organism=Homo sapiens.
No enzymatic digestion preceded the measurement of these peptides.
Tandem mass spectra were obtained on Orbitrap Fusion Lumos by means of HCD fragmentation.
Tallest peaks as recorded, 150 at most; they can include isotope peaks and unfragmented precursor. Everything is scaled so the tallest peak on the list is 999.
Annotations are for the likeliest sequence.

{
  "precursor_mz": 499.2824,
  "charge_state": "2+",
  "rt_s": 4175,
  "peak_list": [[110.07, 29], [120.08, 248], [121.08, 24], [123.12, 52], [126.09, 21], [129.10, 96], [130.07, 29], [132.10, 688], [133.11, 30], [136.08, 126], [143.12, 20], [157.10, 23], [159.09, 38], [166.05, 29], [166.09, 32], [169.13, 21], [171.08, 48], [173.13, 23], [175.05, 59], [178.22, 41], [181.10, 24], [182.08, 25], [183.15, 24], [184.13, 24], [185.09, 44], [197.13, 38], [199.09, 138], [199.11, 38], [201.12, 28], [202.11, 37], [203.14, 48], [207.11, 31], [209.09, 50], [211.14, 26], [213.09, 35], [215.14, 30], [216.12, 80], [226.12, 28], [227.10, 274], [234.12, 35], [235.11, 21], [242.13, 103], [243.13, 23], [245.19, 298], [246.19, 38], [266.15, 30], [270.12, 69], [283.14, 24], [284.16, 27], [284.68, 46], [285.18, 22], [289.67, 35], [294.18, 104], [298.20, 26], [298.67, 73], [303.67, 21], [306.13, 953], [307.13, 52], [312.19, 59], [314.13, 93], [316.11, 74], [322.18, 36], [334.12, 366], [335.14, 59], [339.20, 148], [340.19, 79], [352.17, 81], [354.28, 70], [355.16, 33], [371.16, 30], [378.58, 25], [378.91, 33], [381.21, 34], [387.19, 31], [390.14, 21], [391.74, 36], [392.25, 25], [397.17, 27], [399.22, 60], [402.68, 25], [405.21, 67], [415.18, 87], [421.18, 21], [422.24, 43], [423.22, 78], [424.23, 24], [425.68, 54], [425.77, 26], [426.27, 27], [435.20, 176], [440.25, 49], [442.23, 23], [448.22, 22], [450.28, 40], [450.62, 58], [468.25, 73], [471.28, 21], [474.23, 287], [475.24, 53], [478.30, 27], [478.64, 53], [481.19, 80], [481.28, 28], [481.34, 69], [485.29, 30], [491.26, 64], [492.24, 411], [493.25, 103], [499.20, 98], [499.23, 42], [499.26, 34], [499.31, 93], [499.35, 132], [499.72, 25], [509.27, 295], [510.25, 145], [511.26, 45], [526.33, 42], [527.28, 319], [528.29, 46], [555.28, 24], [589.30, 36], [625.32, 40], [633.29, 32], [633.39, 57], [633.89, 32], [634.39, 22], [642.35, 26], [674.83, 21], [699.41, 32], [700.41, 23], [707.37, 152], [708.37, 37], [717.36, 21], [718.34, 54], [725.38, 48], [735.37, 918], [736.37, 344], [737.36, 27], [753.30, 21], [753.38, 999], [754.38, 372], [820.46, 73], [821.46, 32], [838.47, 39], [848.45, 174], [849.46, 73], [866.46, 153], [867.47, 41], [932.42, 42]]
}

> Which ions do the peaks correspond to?
132.10: y1+, 133.11: y1+ isotope, 209.09: b2-NH3+, 226.12: b2+, 245.19: y2+, 246.19: y2+ isotope, 294.18: internal-PIT-H2O, 312.19: internal-PIT, 314.13: internal-SPE, 322.18: b3-NH3+, 339.20: b3+, 340.19: internal-PEI, 399.22: internal-PITS, 415.18: internal-TSPE, 422.24: b4-H2O+, 423.22: b4-NH3+, 424.23: b4-NH3+ isotope, 440.25: b4+, 471.28: y4+, 509.27: b5-H2O+, 510.25: b5-NH3+, 511.26: b5-NH3+ isotope, 527.28: b5+, 528.29: b5+ isotope, 625.32: internal-PITSPE, 725.38: a7+, 735.37: b7-H2O+, 736.37: b7-H2O+ isotope, 753.38: b7+, 754.38: b7+ isotope, 838.47: a8+, 848.45: b8-H2O+, 849.46: b8-H2O+ isotope, 866.46: b8+, 867.47: b8+ isotope

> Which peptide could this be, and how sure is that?
QPITSPEIL - 99%

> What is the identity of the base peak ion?
You are looking at b7+ at m/z 753.38, which corresponds to the first 7 residues (QPITSPE), charge 1+.

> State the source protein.
Fermitin family homolog 2 (FERMT2, Q96AC1), residues 225 to 233.

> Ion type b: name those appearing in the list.
b2, b3, b4, b5, b7 and b8.